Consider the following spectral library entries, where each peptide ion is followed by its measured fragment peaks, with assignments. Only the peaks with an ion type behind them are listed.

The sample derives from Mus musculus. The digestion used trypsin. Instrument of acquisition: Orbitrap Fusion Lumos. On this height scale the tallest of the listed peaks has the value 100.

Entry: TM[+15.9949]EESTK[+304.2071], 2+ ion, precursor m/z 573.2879
BEGIN PEAKS
(185.092,35%) b2-CH4SO+;
(231.079,11%) b2-H2O+;
(231.097,6%) internal-EE-CO;
(241.082,8%) internal-EE-H2O;
(249.090,81%) b2+;
(259.074,8%) internal-M[+15.9949]E-H2O;
(259.092,6%) internal-EE;
(277.085,18%) internal-M[+15.9949]E;
(305.214,15%) tag ion;
(314.134,20%) b3-CH4SO+;
(360.122,7%) b3-H2O+;
(378.132,28%) b3+;
(388.117,4%) internal-M[+15.9949]EE-H2O;
(406.127,10%) internal-M[+15.9949]EE;
(443.177,8%) b4-CH4SO+;
(451.319,84%) y1+;
(507.175,5%) b4+;
(534.356,5%) y2-H2O+;
(541.288,4%) p-CH4SO++;
(552.367,59%) y2+;
(621.388,7%) y3-H2O+;
(639.399,100%) y3+;
(750.430,15%) y4-H2O+;
(768.441,40%) y4+;
(879.472,18%) y5-H2O+;
(897.483,56%) y5+
END PEAKS
Match probability: 0.99

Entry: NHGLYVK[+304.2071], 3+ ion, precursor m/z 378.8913
BEGIN PEAKS
(110.071,20%) immonium H;
(136.075,62%) immonium Y;
(195.087,6%) internal-HG;
(224.114,5%) a2+;
(235.082,26%) b2-NH3+;
(252.109,68%) b2+;
(291.119,6%) b3-H2O+;
(292.103,35%) b3-NH3+;
(305.214,24%) tag ion;
(308.171,5%) internal-HGL;
(309.130,100%) b3+;
(394.219,18%) a4+;
(405.187,10%) b4-NH3+;
(422.214,42%) b4+;
(451.319,81%) y1+;
(471.233,1%) internal-HGLY;
(550.387,6%) y2+;
(557.282,7%) a5+;
(568.250,2%) b5-NH3+;
(585.276,9%) b5+
END PEAKS
Match probability: 0.98